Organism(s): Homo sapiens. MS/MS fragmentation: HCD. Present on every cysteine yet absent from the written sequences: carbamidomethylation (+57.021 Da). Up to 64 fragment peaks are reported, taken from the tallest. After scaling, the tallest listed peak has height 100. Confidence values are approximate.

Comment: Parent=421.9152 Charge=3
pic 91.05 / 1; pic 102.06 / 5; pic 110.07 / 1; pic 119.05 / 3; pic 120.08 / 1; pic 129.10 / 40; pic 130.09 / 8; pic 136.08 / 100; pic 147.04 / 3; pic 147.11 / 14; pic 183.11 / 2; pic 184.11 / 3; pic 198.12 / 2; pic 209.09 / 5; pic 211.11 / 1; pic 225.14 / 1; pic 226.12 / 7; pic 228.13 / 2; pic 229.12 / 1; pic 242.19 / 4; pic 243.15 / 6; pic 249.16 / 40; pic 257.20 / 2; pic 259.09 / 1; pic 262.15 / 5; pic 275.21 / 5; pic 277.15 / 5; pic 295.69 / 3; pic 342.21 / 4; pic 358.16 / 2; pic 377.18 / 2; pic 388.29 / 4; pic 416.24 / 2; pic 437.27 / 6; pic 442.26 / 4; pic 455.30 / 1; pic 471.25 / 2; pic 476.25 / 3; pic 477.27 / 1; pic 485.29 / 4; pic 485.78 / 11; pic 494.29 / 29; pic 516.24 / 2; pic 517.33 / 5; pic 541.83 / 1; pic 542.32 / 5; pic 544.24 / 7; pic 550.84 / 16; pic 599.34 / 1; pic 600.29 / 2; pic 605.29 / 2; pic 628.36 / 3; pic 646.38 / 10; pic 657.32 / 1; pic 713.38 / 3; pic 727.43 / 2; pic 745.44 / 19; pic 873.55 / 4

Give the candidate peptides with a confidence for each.
YINKVEELKK (prob. 99%)

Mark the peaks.
mz,ion
136.08,Imm-Y
249.16,a2
129.10,y1-H2O
494.29,y8^2+
745.44,y6
550.84,y9^2+
147.11,y1
485.78,y8-NH3^2+
646.38,y5
130.09,y1-NH3
243.15,internal-NK
437.27,y7^2+
275.21,y2
102.06,Imm-E
542.32,y9-NH3^2+
517.33,y4
277.15,b2
873.55,y7
242.19,internal-LK
342.21,internal-NKV
485.29,y8-H2O^2+
388.29,y3
628.36,y5-H2O
228.13,internal-IN
358.16,internal-VEE
727.43,y6-H2O
257.20,y2-H2O
416.24,p-NH3^3+
211.11,internal-VE-H2O
259.09,internal-EE
541.83,y9-H2O^2+
455.30,internal-INKV
229.12,internal-VE

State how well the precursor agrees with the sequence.
The m/z calculates to 421.9151, so the error is +0.3 ppm.

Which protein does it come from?
Acyl-CoA-binding protein (DBI, P07108), residues 74 to 83.

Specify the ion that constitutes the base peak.
The peak at m/z 136.08 is Imm-Y: the immonium ion of tyrosine.

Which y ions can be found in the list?
y1, y2, y3, y4, y5, y6, y7, y8 and y9.